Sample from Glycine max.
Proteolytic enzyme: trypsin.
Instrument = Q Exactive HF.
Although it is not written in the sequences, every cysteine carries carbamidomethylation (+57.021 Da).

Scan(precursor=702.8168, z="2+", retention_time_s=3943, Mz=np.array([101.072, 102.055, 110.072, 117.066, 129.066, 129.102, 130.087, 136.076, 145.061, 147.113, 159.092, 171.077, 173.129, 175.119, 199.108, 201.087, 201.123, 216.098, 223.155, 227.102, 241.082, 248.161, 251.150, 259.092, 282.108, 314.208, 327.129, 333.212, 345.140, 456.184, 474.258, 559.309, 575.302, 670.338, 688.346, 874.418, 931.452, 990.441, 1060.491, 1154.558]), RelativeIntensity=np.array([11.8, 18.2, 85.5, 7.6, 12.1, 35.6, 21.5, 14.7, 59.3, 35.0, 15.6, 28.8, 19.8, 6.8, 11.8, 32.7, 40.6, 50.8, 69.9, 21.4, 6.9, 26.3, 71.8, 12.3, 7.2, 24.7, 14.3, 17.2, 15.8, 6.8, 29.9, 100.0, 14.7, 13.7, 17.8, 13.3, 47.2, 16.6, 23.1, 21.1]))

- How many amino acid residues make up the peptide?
  Residue count: 13.

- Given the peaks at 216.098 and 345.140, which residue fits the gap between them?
  That is a gap of 129.042, so it matches glutamate (E) (residue mass 129.043).

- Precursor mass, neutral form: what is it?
  It comes to 1403.619 Da, via (m/z − 1.00728) × 2.

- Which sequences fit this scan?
  1. SGAEEGWEPESVK (confident, 99%)

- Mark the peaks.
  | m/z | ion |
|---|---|
| 101.072 | GA-CO internal |
| 102.055 | Imm-E |
| 117.066 | a2 |
| 129.066 | GA internal |
| 129.102 | y1-H2O |
| 130.087 | y1-NH3 |
| 145.061 | b2 |
| 147.113 | y1 |
| 159.092 | Imm-W |
| 199.108 | EP-CO internal |
| 201.087 | AE internal |
| 216.098 | b3 |
| 227.102 | EP internal |
| 241.082 | EE-H2O internal |
| 259.092 | EE internal |
| 327.129 | b4-H2O |
| 333.212 | y3 |
| 345.140 | b4 |
| 559.309 | y5 |
| 670.338 | y6-H2O |
| 688.346 | y6 |
| 874.418 | y7 |
| 931.452 | y8 |
| 1060.491 | y9 |

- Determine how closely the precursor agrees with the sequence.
  Since the calculated m/z is 702.8175, the error works out to -1.0 ppm.